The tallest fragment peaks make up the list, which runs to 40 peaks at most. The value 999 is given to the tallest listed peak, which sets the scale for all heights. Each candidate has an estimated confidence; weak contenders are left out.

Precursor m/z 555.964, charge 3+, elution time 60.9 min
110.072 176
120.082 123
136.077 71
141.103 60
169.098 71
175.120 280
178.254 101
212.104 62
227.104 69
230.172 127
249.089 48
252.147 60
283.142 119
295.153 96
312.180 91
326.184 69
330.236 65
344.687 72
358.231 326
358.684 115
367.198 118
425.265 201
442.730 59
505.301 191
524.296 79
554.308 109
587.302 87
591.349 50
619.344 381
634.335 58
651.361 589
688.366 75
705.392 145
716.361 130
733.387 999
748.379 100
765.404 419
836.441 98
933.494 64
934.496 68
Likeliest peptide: (tmt)-QFNNPANPEIHR
Assignment confidence: 0.99
Modified residues: a TMT 6/10/11-plex tag on the N-terminus | Backbone bonds with an ion: 11 of 11 | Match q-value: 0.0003 | Protein: cysteine synthase (Dhaf_1149, B8G0Z3) | Protein's organism: Desulfitobacterium hafniense | Observed mass: 1664.870 Da | Termini: one end was not made by the enzyme | Stretches of unproven order: none
Peak identities: 110.072 is immonium H; 120.082 is immonium F; 141.103 is int PA-CO; 169.098 is int PA; 175.120 is y1; 212.104 is int NP; 227.104 is int PE; 230.172 is cleaved tag; 283.142 is int NPA; 295.153 is y2-NH3; 312.180 is y2; 326.184 is y5 2+; 330.236 is a1; 358.231 is b1; 425.265 is y3; 505.301 is b2; 554.308 is y4; 591.349 is a3; 619.344 is b3; 634.335 is y5-NH3; 651.361 is y5; 705.392 is a4; 716.361 is b4-NH3; 733.387 is b4; 748.379 is y6-NH3; 765.404 is y6; 836.441 is y7; 933.494 is y8; 934.496 is y8 M+1

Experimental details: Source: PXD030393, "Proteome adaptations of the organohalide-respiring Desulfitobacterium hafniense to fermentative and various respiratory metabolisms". Origin (species): Desulfitobacterium hafniense DCB-2. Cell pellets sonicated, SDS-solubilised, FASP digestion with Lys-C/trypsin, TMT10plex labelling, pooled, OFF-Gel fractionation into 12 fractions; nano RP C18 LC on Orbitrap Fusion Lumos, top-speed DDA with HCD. Sample details: strain: DCB-2; material: cells; extract: OFF-Gel peptide fraction; fraction: 10. The proteins underwent trypsin digestion. Acquisition: HCD on Orbitrap Fusion Lumos.